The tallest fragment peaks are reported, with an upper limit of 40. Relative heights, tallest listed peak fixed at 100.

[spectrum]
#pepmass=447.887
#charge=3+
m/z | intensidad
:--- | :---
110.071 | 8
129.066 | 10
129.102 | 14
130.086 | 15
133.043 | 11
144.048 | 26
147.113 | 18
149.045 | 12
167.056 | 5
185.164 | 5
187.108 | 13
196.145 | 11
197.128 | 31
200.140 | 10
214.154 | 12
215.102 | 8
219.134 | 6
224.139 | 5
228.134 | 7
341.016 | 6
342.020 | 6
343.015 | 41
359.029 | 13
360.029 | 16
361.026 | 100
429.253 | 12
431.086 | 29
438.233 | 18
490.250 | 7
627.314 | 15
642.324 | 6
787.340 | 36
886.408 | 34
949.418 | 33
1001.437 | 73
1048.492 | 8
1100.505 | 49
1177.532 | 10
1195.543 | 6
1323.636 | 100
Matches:
- QIVDVC(cam)HDVEK: 99%
Mods: carbamidomethylation on C6; Theoretical neutral mass: 1340.6395 Da; Bonds covered: 7 of 10; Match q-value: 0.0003; Protein match: Probable ATP-dependent RNA helicase DDX5 (DDX5, P17844); Measured neutral mass: 1340.639 Da
Ions assigned: 147.113: y1 | 490.250: y4 | 627.314: y5 | 787.340: y6 | 886.408: y7 | 1001.437: y8 | 1100.505: y9 | 1195.543: b10 | 129.102: y1-H2O | 130.086: y1-NH3 | 224.139: b2-H2O | 438.233: b4-H2O | 949.418: b8-H2O | 1048.492: b9-H2O | 1177.532: b10-H2O | 214.154: a2 | 187.108: VD-CO internal | 215.102: VD internal | 110.071: immonium H | 133.043: immonium C(cam)

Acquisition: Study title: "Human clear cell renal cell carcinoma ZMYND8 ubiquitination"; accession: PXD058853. Source species: Homo sapiens. Experimental condition: strain: HEK293T; material: cell lysate immunoprecipitate; genotype: overexpression of tagged ZMYND8, ubiquitin and SPOP. The peptides come from proteins digested with trypsin. MS instrument: LTQ Orbitrap Elite. Fragments with a clear isotope pattern were recalculated as singly charged ions.